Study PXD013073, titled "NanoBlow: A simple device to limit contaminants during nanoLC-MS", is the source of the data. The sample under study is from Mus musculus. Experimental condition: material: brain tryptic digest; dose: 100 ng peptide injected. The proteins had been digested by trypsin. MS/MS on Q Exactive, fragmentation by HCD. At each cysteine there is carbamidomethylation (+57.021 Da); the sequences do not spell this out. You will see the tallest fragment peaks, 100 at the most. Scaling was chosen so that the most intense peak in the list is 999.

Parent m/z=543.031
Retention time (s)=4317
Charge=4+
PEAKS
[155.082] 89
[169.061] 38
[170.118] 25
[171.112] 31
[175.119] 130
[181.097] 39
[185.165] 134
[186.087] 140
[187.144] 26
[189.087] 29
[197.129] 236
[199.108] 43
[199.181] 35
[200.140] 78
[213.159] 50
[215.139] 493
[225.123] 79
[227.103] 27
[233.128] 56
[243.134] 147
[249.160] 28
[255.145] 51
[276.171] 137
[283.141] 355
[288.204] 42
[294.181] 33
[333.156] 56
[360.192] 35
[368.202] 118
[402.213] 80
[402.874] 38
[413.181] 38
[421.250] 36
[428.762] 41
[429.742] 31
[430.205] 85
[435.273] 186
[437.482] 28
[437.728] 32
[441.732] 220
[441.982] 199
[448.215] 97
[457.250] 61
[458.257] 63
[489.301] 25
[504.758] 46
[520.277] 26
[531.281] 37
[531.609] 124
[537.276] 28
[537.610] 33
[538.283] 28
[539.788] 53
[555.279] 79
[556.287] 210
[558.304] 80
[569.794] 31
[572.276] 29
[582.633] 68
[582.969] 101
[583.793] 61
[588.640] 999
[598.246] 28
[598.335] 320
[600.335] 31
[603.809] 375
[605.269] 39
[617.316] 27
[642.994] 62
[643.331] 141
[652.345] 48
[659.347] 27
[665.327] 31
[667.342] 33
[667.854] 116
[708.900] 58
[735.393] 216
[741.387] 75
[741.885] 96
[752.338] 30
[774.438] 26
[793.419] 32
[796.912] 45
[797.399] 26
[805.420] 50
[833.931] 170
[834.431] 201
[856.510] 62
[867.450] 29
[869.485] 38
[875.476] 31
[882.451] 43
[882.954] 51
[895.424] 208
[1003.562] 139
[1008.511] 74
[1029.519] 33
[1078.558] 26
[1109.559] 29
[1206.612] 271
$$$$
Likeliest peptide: ELYPGQFKPTICHYFIR
Reliability: near certain
Molecular formula: C103H149N25O25S | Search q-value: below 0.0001 | Species: Mus musculus | Measured neutral mass: 2168.095 Da | Residues the ladder does not order: E1-L2
Fragment matches: 155.082 -> int PG, 171.112 -> int PT-28, 175.119 -> y1, 181.097 -> int PT-18, 186.087 -> int GQ, 199.108 -> int PT, 215.139 -> a2, 225.123 -> b2-18, 243.134 -> b2, 276.171 -> int FK, 283.141 -> int PGQ, 288.204 -> y2, 333.156 -> int GQF, 368.202 -> y5^2+, 402.874 -> y9^3+, 435.273 -> y3, 441.732 -> y14^4+, 441.982 -> y14^4+ M+1, 448.215 -> y6^2+, 504.758 -> y7^2+, 555.279 -> y8^2+, 556.287 -> y13^3+, 558.304 -> int PGQFK, 588.640 -> y14^3+, 598.335 -> y4, 603.809 -> y9^2+, 642.994 -> y15^3+, 643.331 -> y15^3+ M+1, 659.347 -> y10-17^2+, 667.854 -> y10^2+, 735.393 -> y5, 741.387 -> y11^2+, 741.885 -> y11^2+ M+1, 796.912 -> y12-17^2+, 805.420 -> y12^2+, 833.931 -> y13^2+, 834.431 -> y13^2+ M+1, 882.451 -> y14^2+, 882.954 -> y14^2+ M+1, 895.424 -> y6, 1008.511 -> y7, 1109.559 -> y8, 1206.612 -> y9